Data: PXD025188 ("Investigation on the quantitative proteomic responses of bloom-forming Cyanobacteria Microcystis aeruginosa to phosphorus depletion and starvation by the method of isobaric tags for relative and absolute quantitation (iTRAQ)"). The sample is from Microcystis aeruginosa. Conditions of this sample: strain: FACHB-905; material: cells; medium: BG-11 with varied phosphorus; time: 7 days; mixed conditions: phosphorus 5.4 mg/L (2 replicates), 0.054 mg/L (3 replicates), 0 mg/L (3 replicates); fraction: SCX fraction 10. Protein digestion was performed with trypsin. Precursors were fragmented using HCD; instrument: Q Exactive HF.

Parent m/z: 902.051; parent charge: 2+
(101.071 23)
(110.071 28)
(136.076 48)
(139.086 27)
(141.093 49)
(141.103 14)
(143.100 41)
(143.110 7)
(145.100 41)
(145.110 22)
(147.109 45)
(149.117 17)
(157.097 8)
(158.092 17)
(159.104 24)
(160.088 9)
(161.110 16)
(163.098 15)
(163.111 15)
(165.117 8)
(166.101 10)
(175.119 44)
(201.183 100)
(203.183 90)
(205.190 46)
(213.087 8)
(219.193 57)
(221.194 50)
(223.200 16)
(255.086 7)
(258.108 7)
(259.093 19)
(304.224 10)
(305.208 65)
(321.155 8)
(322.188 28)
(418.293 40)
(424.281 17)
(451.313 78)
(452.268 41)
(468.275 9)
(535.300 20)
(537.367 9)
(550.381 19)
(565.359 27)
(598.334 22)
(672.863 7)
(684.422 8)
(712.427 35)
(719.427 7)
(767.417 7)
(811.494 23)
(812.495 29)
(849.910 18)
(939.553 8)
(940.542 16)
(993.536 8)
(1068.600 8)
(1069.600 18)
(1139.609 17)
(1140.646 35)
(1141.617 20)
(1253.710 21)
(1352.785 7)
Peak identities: 451.313: y1, 550.381: y2, 565.359: b2, 712.427: b3, 811.494: b4, 939.553: b5, 1068.600: b6, 424.281: a1, 537.367: a2, 101.071: imm(Q), 305.208: tag ion, 812.495: b4 M+1, 1069.600: b6 M+1
Peptide candidates:
#1 [iTRAQ8plex]-FLFVQEAIVK[iTRAQ8plex] isolated at M+1 (50%)
#2 [iTRAQ8plex]-FLFVQ[Deamidated]EAIVK[iTRAQ8plex] (30%)
Either deamidation, or the instrument picked a heavier isotope.
Neutral mass: 1802.087 Da (M+1 peak)